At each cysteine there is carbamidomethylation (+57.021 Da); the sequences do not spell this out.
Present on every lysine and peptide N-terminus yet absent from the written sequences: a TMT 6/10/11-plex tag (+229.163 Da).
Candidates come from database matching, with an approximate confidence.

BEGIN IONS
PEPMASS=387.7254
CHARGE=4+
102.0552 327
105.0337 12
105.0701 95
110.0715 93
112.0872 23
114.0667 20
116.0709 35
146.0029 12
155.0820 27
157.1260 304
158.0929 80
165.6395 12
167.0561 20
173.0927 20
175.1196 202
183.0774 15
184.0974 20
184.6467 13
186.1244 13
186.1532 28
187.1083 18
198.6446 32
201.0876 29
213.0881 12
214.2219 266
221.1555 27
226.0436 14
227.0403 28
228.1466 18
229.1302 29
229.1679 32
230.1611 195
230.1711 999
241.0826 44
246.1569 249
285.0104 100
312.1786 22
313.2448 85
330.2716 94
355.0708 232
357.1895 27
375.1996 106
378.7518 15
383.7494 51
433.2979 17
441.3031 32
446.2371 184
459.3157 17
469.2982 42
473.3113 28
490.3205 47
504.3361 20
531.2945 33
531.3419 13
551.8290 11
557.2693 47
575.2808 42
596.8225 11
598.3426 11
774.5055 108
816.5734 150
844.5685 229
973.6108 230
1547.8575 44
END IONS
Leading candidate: ESEEALQKR
Certainty: 95%
Modified residues: only the fixed ones
Elemental formula: C60[13C]8H116N16[15N]2O22
Error: +0.3 ppm
Explained intensity: 44%
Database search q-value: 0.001
Protein match: Ribosome-binding protein 1 (RRBP1, Q9P2E9)
Location: 875-883
Explained peaks:
175.12 y1+
844.57 y5+
973.61 y6+
551.83 y7++
446.24 b2+
575.28 b3+
158.09 y1-NH3+
378.75 y4-NH3++
557.27 b3-H2O+
102.06 imm(E)
112.09 imm(R-NH3)
230.17 intact tag

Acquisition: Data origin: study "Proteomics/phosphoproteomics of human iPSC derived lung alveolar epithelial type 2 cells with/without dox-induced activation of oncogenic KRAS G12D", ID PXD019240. The sample was taken from Homo sapiens. Sample details: strain: iPSC line with NKX2-1 GFP and SFTPC tdTomato reporters; material: iPSC-derived alveolar epithelial type 2 cells; genotype: doxycycline-inducible KRAS G12D in AAVS1; extract: whole proteome; tmt mix: doxycycline vs vehicle. Protein digestion was performed with trypsin. Instrument for these spectra: Q Exactive HF-X. Fragment m/z values are singly charged equivalents where a charge could be assigned, and as recorded otherwise.